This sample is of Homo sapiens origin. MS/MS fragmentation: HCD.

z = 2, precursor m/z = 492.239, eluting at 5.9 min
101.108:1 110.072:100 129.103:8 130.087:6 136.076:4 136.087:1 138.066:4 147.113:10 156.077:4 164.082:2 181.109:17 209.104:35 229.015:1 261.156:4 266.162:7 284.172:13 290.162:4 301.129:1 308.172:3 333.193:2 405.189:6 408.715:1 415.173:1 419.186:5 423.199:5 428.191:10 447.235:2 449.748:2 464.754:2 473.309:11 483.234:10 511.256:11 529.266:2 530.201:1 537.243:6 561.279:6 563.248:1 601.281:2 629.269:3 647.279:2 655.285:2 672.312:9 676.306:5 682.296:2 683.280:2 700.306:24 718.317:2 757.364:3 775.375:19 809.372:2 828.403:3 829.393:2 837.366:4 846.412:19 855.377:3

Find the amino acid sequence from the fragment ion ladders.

The precursor's neutral mass is 982.463 Da, given m/z 492.239 and charge 2+.

y ladder from the C-terminus, baseline water + proton = 19.018:
y1 147.113: +128.095 = K
y2 284.172: +137.059 = H
y3 447.235: +163.063 = Y
y4 561.279: +114.044 = N
y5 676.306: +115.027 = perhaps D
y6 775.375: +99.069 = V
y7 846.412: +71.037 = A
Beyond the last y ion, up to the whole peptide (MH+): 137.06 = H

b ladder as read from the N-terminus, with a proton (1.007) as the base:
b2 209.104: +208.097 = a gap that fits A + H (order open)
b3 308.172: +99.068 = V
b4 423.199: +115.027 = perhaps D
b5 537.243: +114.044 = N
b6 700.306: +163.063 = Y
b7 837.366: +137.060 = H
How far from the last b ion to MH+ minus water? 128.09 = K

Together the steps give HAV[115.027 Da]NYHK, with each open stretch written as its mass.

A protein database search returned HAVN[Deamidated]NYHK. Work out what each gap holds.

115.027 Da is N[Deamidated], whose residues add up to 115.027.
Total: 982.462 Da calculated, 982.463 Da from the precursor.

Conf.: 99%
Assignments: Imm-K at 101.108, Imm-H at 110.072, y1-H2O at 129.103, y1-NH3 at 130.087, Imm-Y at 136.076, y1 at 147.113, a2 at 181.109, b2 at 209.104, y2-H2O at 266.162, y2 at 284.172, b3-H2O at 290.162, internal-YH at 301.129, b3 at 308.172, b4-H2O at 405.189, internal-NYH at 415.173, b7(2+) at 419.186, b4 at 423.199, y3 at 447.235, parent-H2O(2+) at 483.234, internal-N[Deamidated]NYH at 530.201, b5 at 537.243, y4 at 561.279, a6 at 672.312, y5 at 676.306, b6-H2O at 682.296, b6-NH3 at 683.280, b6 at 700.306, y6 at 775.375, a7 at 809.372, y7-NH3 at 829.393, b7 at 837.366, y7 at 846.412